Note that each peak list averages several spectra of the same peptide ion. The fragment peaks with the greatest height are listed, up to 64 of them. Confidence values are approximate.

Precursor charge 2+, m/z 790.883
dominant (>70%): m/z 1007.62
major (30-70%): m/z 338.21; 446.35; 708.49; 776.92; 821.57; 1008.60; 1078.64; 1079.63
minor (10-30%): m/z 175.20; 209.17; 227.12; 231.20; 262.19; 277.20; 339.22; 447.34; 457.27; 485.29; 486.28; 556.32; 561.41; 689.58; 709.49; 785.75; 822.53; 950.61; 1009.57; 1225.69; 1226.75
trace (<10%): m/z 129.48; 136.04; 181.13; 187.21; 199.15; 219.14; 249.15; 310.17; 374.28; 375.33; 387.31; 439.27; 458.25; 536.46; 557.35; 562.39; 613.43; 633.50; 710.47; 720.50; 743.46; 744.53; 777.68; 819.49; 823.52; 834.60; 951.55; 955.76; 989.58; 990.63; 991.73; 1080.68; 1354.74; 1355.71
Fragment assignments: y1+ +R 175.20 | y2+ +S 262.19 | y3+ +L 375.33 | y4+ +A 446.35 | y5+ +D 561.41 | y6+ +F 708.49 | y7+ +L 821.57 | y8+ +E 950.61 | y9+ +G 1007.62 | y10+ +A 1078.64 | y11+ +F 1225.69 | y12+ +E 1354.74 | b2+ +EP 227.12 | y9-H2O+ 989.58 | b2-H2O+ 209.17 | b3-H2O+ 338.21 | b4-H2O+ 485.29 | b5-H2O+ 556.32 | a2+ 199.15 | b6-H2O+ or y11++ 613.43 | y4+ isotope 447.34 | b4-H2O+ isotope 486.28 | y5+ isotope 562.39 | y6+ isotope 709.49 | y7+ isotope 822.53 | y8+ isotope 951.55 | y9+ isotope 1008.60 | y10+ isotope 1079.63 | y11+ isotope 1226.75 | y12+ isotope 1355.71
Candidate peptides:
- EPEFAGELFDALSR [99%]
Mods: none
Share of listed intensity explained: 68%
Cleavages seen: 12 of 13

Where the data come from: The material is from Zea mays. Fragmentation by HCD. MS2 resolution: low (0.5 m/z tolerance).